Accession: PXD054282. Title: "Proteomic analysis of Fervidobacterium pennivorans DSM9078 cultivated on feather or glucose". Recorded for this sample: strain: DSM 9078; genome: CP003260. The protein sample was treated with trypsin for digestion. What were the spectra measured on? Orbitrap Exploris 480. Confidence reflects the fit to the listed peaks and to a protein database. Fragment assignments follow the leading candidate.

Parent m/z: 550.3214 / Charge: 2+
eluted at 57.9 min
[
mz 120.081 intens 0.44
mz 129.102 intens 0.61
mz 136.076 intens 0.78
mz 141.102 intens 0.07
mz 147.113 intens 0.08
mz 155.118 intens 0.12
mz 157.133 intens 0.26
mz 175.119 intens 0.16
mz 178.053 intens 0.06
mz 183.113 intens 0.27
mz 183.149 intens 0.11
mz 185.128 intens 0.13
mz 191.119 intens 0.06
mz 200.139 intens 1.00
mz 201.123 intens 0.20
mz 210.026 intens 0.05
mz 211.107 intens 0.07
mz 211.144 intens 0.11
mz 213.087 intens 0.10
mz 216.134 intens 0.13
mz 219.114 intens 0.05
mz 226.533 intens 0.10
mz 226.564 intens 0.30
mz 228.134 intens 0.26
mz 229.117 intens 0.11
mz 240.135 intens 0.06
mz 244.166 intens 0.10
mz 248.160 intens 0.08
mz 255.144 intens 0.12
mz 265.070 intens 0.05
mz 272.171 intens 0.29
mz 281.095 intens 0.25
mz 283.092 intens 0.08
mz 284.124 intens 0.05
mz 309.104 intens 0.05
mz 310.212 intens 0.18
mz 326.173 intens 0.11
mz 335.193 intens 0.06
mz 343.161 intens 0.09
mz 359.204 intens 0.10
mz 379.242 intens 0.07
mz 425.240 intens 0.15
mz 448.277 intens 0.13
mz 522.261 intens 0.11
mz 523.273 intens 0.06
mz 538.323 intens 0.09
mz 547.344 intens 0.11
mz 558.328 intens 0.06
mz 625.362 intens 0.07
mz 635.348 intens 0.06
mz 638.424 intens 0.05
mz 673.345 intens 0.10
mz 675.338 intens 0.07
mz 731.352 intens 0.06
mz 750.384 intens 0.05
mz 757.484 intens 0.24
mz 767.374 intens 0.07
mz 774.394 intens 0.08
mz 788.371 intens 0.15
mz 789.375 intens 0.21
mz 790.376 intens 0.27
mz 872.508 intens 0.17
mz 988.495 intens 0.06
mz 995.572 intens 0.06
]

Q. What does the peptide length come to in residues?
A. Its length is 10 residues.

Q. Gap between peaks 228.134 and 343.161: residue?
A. Measured gap 115.027 versus residue mass 115.027: a match to aspartate (D).

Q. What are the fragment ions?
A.
mz,ion
200.139,a2
211.107,b2-NH3
228.134,b2
248.160,y2
310.212,int PIV
326.173,int IDP
335.193,y3
343.161,b3
379.242,y7++
425.240,int DPIV
448.277,y4
547.344,y5
638.424,int PIVLSK
757.484,y7
872.508,y8

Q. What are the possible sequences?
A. NIDPIVLSKT (very high, 99%)